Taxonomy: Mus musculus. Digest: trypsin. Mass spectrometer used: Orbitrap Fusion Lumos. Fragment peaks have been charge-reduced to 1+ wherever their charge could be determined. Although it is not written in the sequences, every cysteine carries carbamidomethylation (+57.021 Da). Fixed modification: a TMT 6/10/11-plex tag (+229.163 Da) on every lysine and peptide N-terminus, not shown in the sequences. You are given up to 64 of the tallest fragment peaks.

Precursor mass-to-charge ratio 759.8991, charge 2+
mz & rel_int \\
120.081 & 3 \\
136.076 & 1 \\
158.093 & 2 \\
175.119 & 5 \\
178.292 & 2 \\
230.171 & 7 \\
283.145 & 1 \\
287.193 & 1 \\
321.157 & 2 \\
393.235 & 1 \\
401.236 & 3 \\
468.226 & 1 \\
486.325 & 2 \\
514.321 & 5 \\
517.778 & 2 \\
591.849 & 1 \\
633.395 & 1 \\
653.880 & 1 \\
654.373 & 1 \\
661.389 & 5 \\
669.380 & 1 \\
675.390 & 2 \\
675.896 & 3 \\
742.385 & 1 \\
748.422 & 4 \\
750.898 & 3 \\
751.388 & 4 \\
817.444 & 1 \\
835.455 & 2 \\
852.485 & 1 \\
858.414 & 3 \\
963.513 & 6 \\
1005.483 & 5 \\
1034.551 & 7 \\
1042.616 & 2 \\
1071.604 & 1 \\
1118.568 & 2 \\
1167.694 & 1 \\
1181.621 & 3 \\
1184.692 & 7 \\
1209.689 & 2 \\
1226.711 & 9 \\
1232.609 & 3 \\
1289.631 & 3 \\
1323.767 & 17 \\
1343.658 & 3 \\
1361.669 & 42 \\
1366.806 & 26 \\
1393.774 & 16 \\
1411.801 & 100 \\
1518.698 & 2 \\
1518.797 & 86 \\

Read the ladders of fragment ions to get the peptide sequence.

The uncharged mass of the precursor at m/z 759.8991 (2+) is 1517.784 Da.

y ladder from the C-terminus, baseline water + proton = 19.018:
y1 175.119: +156.101 = R
y ion 858.414: +683.295 = a gap of unknown composition
y ion 1005.483: +147.069 = F
y ion 1118.568: +113.085 = L/I
y ion 1232.609: +114.041 = N
Mass difference, last y ion to MH+: 286.18 = G with the terminal +229.16

b ions read from the N-terminal end; the starting point is a proton (1.007):
b1 287.193: +286.186 = G with the terminal +229.16
b2 401.236: +114.043 = N
b3 514.321: +113.085 = L/I
b4 661.389: +147.068 = F
b5 748.422: +87.033 = S
b6 835.455: +87.033 = S
b7 963.513: +128.058 = Q
b8 1034.551: +71.038 = A
b9 1181.621: +147.070 = F
What is left from the last b ion to MH+ less water: 319.16 = a gap, perhaps R + Y

From b 1181.621, y 175.119 and the neutral mass: 163.06 = Y

So the match is GNLFSSQAFYR, and its mass works out to 1517.783 Da. The masses do not tell L from I, so that choice is not read from the ladders.

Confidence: very strong
Fragment assignments:
  120.081 F immonium
  136.076 Y immonium
  158.093 y1-17
  175.119 y1
  230.171 intact tag
  287.193 b1
  321.157 y2-17
  401.236 b2
  468.226 y3-17
  486.325 a3
  514.321 b3
  633.395 a4
  661.389 b4
  748.422 b5
  750.898 precursor-18^2+
  751.388 precursor-17^2+
  817.444 b6-18
  835.455 b6
  858.414 y7
  963.513 b7
  1005.483 y8
  1034.551 b8
  1118.568 y9
  1181.621 b9
  1232.609 y10
  1518.797 precursor